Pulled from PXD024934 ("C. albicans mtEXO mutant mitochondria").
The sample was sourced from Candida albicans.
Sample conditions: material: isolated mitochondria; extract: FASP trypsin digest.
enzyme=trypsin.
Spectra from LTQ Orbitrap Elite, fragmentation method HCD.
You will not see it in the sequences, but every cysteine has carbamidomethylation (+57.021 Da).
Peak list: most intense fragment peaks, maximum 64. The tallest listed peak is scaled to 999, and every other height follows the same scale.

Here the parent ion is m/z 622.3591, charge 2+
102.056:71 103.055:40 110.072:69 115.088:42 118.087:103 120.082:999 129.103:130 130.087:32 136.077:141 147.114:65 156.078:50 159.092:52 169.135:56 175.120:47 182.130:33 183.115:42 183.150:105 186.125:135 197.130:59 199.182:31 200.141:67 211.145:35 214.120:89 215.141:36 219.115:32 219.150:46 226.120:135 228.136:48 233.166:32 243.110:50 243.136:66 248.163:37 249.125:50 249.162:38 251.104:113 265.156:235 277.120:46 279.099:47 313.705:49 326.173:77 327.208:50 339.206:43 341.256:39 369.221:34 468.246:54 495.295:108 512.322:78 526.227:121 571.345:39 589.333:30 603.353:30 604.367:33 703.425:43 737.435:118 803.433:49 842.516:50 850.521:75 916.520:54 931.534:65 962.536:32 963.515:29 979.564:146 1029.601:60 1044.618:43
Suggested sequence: KLVGNPQLEFV
Certainty: almost certain
Competing matches: none in contention
PTMs: none
Formula: C58H94N14O16
Error: +5.2 ppm
Cleavages seen: 6 of 10
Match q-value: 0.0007
Organism: Candida albicans
Assigned peaks:
| m/z | ion |
|---|---|
| 102.056 | Imm-E |
| 118.087 | y1+ |
| 120.082 | Imm-F |
| 265.156 | y2+ |
| 339.206 | internal-PQL |
| 341.256 | b3+ |
| 369.221 | b7++ |
| 468.246 | internal-PQLE |
| 495.295 | b5-NH3+ |
| 512.322 | b5+ |
| 737.435 | b7+ |
| 850.521 | b8+ |
| 962.536 | b9-NH3+ |
| 979.564 | b9+ |